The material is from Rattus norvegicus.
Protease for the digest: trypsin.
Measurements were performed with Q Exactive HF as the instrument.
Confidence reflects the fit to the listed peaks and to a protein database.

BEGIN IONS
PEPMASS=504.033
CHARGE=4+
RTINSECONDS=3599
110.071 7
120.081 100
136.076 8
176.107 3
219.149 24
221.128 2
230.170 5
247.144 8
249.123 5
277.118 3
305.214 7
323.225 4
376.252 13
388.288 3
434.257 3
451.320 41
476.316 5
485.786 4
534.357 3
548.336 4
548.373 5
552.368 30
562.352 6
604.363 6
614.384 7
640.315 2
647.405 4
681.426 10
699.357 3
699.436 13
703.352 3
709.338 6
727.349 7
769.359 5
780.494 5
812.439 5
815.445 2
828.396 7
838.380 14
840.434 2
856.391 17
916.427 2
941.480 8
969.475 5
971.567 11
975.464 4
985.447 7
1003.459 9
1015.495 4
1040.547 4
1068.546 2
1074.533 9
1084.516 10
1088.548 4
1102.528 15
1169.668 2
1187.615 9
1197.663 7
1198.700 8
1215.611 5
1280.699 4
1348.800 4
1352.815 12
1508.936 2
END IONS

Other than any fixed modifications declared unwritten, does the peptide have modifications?
Yes. What should be reported: a TMTpro tag on K15.

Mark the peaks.
ion	m/z
imm(F)	120.081
y1	451.320
y2	552.368
a2	219.149
b10	1102.528
y3	699.436
b10-H2O	1084.516
y3-H2O	681.426
a11	1187.615
a10	1074.533
b2	247.144
cleaved tag	305.214
b11	1215.611
y4-H2O	780.494
int. FT	249.123
b9	1015.495
int. FE	277.118
y2-H2O	534.357
b6	703.352
int. FT-CO	221.128

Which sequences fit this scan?
1. VFEGNRPTNSIVFTK(tmtpro) (0.99)

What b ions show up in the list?
b2, b6, b9, b10 and b11.